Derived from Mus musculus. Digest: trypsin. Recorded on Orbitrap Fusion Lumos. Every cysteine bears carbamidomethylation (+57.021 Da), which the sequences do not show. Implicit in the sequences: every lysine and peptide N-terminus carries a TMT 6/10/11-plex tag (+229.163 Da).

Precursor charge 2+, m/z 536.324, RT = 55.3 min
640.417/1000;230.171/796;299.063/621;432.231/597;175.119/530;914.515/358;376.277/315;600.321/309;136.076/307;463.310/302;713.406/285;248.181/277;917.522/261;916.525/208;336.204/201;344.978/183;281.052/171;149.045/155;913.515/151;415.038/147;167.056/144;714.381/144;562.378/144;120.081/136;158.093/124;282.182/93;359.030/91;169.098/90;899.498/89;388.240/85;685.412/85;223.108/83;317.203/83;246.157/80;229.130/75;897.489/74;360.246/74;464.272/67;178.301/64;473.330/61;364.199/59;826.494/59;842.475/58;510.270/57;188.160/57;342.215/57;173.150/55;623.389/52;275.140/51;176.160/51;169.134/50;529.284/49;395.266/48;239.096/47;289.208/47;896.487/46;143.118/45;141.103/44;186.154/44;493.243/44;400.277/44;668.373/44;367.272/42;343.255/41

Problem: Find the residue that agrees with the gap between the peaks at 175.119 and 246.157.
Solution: The separation is 71.038, consistent with alanine (A) at residue mass 71.037.

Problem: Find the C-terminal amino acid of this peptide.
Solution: R = arginine.

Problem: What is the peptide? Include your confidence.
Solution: SDPALLAR (probable, 95%)

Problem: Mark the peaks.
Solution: {"175.119": "y1", "246.157": "y2", "640.417": "y6", "317.203": "b1", "432.231": "b2", "529.284": "b3", "600.321": "b4", "713.406": "b5", "826.494": "b6", "158.093": "y1-17", "229.130": "y2-17", "342.215": "y3-17", "623.389": "y6-17", "289.208": "a1", "685.412": "a5", "282.182": "internal PAL", "395.266": "internal PALL", "230.171": "cleaved tag"}

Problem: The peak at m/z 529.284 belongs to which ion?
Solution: Ion b3 is the peak at m/z 529.284: the first 3 residues (SDP), charge 1+.

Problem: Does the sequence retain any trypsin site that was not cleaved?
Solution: The peptide contains none.

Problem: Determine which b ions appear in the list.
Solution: b1, b2, b3, b4, b5 and b6.

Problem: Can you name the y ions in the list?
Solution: y1, y2 and y6.